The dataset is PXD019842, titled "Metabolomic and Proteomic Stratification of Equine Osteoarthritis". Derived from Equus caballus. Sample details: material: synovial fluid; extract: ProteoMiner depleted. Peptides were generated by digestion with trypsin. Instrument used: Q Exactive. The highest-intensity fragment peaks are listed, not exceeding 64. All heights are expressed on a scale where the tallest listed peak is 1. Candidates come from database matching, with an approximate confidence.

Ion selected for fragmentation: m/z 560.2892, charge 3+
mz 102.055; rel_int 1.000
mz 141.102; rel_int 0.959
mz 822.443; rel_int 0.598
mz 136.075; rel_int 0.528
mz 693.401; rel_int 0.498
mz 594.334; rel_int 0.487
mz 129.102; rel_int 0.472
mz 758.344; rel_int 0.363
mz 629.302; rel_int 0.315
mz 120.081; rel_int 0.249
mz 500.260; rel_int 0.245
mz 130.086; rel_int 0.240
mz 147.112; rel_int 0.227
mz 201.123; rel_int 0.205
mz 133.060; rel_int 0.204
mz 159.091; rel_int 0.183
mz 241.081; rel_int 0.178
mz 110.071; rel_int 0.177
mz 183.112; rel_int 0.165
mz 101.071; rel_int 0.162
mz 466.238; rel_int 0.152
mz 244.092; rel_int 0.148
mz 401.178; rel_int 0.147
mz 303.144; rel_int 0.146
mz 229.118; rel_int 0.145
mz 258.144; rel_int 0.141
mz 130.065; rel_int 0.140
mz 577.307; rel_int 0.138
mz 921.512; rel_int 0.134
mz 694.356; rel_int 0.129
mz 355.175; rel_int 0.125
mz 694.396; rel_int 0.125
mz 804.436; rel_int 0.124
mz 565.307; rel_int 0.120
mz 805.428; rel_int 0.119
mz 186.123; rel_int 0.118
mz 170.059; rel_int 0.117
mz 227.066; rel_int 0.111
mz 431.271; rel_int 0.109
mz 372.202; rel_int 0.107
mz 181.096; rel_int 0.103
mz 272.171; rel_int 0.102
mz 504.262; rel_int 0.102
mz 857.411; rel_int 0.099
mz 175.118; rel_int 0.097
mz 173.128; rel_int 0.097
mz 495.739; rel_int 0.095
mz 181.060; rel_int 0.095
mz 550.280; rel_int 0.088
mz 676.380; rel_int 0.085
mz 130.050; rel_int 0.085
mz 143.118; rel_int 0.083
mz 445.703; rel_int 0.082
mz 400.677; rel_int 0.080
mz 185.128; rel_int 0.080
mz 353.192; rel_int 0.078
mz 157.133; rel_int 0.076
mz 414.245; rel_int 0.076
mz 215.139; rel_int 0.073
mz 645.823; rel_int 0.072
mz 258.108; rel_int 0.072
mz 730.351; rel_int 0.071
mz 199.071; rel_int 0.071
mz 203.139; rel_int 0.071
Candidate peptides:
#1 (cam)-KWQEEVEVYRQK (confidence 0.85)
Modified residues: carbamidomethylation on the N-terminus | Elemental formula: C75H115N21O23 | Calculated mass: 1677.8475 Da | Mass error: -1.0 ppm | Bond coverage: 10 of 11 | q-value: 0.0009 | From protein: Apolipoprotein A-I (APOA1, A0A9L0RR06)
Explained peaks: imm(Q) 101.07 | imm(E) 102.06 | y1-H2O 129.10 | y1-NH3 130.09 | imm(Y) 136.08 | y1 147.11 | imm(W) 159.09 | b1 186.12 | int. EV-CO 201.12 | int. EV 229.12 | int. QE 258.11 | y2-NH3 258.14 | b2-NH3 355.18 | b2 372.20 | y3-NH3 414.25 | y3 431.27 | b3 500.26 | y4-NH3 577.31 | y4 594.33 | b4 629.30 | y10-NH3++ 645.82 | y5-NH3 676.38 | y5 693.40 | a5 730.35 | b5 758.34 | y6-H2O 804.44 | y6 822.44 | b6 857.41 | y7 921.51